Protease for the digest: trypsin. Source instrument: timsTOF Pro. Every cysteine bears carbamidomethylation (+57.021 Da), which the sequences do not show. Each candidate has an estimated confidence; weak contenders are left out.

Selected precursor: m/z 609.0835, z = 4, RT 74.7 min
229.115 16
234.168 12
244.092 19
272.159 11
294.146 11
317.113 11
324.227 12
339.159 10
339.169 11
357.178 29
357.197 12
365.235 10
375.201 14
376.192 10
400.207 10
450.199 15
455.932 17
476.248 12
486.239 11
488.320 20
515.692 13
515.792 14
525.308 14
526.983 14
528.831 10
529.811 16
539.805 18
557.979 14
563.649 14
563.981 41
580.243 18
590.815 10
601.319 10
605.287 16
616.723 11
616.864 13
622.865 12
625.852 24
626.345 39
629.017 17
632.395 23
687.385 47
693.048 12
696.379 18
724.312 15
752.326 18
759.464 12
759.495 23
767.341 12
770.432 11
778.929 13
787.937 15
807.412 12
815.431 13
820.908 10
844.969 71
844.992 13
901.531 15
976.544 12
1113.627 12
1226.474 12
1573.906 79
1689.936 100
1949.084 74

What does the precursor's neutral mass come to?
2432.305 Da, the result of (m/z minus 1.00728) times 4.

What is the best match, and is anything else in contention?
ENLQFIDPLLHGIKPIENNTK
How sure: near certain

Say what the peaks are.
476.25	y4
605.29	y5 +E
815.43	y7 +PI
1113.63	y10 +GIK
625.85	y11++ +H
1573.91	y14 +PLL
525.31	y14+++
844.97	y15++ +D
563.65	y15+++
1949.08	y17 +FI
693.05	y18+++ +Q
244.09	b2 +EN
357.18	b3 +L
294.15	y5-H2O++
778.93	y14-NH3++
339.17	b3-H2O
324.23	internal PLL